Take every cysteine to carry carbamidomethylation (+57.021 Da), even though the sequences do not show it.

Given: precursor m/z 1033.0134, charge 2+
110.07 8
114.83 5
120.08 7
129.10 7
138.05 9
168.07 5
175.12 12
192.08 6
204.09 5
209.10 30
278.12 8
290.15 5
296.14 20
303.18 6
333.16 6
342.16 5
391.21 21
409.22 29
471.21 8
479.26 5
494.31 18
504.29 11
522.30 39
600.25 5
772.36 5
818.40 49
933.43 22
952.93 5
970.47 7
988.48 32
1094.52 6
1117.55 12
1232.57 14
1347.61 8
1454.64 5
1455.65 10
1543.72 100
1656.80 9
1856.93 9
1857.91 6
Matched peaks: y1 +R (175.12) | y2 +Q (303.18) | y7 (818.40) | y8 +N(deam) (933.43) | y10 +AI (1117.55) | y11 +D (1232.57) | y12 +D (1347.61) | y14 +PV (1543.72) | y14 2+ (772.36) | y15 +L (1656.80) | y17 +SL (1856.93) | b2 +AH (209.10) | b3 +S (296.14) | b4 +L (409.22) | b5 +L (522.30) | y18-H2O 2+ (988.48) | b3-H2O (278.12) | b4-H2O (391.21) | b5-H2O (504.29) | a5 (494.31) | immonium H (110.07)
Potential peptides:
1. AHSLLPVDDAIN(deam)GLSEEQR | firm
Elemental formula: C87H141N25O33; Share of listed intensity explained: 80%; Cleavages seen: 11 of 18; Order not shown by the fragments: A1-H2, P6-V7, A10-I11, G13-E17

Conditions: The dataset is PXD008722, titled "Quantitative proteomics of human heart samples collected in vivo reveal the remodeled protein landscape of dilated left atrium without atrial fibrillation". The origin of the sample is Homo sapiens. Protease used: trypsin. Instrument: Q Exactive (fragmentation by HCD).